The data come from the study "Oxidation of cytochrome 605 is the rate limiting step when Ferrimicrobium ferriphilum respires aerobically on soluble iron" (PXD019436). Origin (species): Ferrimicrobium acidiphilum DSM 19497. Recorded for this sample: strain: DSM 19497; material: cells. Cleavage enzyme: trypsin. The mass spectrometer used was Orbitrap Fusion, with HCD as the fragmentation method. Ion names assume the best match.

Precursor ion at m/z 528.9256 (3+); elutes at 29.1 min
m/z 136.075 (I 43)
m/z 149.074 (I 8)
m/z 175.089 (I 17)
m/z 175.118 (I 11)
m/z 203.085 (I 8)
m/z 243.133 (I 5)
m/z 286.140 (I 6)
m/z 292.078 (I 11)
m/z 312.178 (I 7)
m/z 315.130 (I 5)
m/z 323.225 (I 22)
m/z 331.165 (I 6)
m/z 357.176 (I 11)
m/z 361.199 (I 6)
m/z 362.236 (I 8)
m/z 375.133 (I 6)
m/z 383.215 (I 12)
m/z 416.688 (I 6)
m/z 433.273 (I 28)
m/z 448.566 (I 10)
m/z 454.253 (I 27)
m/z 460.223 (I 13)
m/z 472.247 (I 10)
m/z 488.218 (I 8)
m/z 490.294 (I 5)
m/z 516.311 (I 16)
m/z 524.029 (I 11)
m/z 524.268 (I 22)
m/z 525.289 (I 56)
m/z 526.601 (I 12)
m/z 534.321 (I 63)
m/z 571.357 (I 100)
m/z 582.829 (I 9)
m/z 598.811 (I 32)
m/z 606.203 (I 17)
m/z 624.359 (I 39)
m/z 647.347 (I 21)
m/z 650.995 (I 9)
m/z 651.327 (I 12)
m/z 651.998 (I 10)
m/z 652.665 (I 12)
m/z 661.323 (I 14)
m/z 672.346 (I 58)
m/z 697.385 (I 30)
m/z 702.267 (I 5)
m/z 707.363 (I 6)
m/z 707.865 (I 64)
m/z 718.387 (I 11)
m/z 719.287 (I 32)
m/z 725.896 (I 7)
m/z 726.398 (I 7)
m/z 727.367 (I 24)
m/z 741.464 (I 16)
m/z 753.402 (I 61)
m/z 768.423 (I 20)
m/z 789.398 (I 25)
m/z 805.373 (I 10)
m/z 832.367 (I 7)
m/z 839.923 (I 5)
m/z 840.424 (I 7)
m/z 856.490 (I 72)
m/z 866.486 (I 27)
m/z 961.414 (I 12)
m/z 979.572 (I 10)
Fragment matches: 175.118 y_1; 312.178 y_2; 383.215 y_3; 454.253 y_4; 525.289 y_5; 624.359 y_6; 753.402 y_7; 866.486 y_8; 979.572 y_9; 490.294 y_9^2; 582.829 y_11^2; 647.347 y_12^2; 727.367 y_13^2; 292.078 b_2; 606.203 b_5; 719.287 b_6; 832.367 b_7; 961.414 b_8; 702.267 b_6-NH3; 315.130 int. EGQ
Plausible peptides:
#1 MC(+57.02)EGQILEVAAAHR (0.99)
Chemical formula: C65H109N21O21S2; Calculated monoisotopic mass: 1583.7548 Da; Precursor error: +0.1 ppm; Share of listed intensity explained: 31%; Bond coverage: 12 of 13; Precursor neutral mass: 1583.755 Da; Stretches of unproven order: G4-Q5
Likely also present: AMDGLPVTVR/2 at m/z 529.79, with 203.085 b_2; 375.133 b_4; 488.218 b_5; 571.357 y_5; 741.464 y_7; 856.490 y_8